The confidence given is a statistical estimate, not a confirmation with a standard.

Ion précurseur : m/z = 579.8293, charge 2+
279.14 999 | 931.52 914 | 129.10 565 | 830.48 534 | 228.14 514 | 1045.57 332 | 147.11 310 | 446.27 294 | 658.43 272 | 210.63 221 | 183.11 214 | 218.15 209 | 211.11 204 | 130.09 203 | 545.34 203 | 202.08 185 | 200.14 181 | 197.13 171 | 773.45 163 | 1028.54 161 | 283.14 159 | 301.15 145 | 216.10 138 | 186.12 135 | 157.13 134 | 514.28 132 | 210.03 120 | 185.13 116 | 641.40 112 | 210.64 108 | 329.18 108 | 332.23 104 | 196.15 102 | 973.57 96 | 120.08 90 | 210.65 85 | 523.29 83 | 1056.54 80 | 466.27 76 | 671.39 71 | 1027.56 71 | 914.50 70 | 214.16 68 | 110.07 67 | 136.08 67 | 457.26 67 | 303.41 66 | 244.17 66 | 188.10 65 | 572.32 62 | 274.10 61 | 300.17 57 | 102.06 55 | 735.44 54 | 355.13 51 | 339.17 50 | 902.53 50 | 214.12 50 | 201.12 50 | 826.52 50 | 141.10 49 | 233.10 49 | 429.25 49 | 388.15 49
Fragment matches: y1 147.11, y3 332.23, y4 446.27, y5 545.34, y6 658.43, y7 773.45, y8 830.48, y9 931.52, y9++ 466.27, y10 1045.57, y10++ 523.29, b2 228.14, b3 329.18, y1-H2O 129.10, y1-NH3 130.09, y4-NH3 429.25, y6-NH3 641.40, y9-NH3 914.50, y9-H2O++ 457.26, y10-H2O 1027.56, y10-NH3 1028.54, y10-H2O++ 514.28, b2-NH3 211.11, a2 200.14, internal GK 186.12, internal NT-CO 188.10, internal VN 214.12, internal NT 216.10, internal TGD 274.10, internal NGK 300.17, internal NTGD 388.15
Proposed peptides:
1. INTGDLVNGKK - high
Modified residues: none
Elemental formula: C49H87N15O17
Intensity explained: 60%
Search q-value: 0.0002
Organism: Drosophila melanogaster
Observed mass: 1157.644 Da

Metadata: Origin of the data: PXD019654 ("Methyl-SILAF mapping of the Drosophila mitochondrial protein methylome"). Source organism: Drosophila melanogaster. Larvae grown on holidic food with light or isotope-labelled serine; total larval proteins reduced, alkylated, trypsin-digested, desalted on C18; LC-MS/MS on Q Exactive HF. The protease used was trypsin. Ions fragmented via HCD.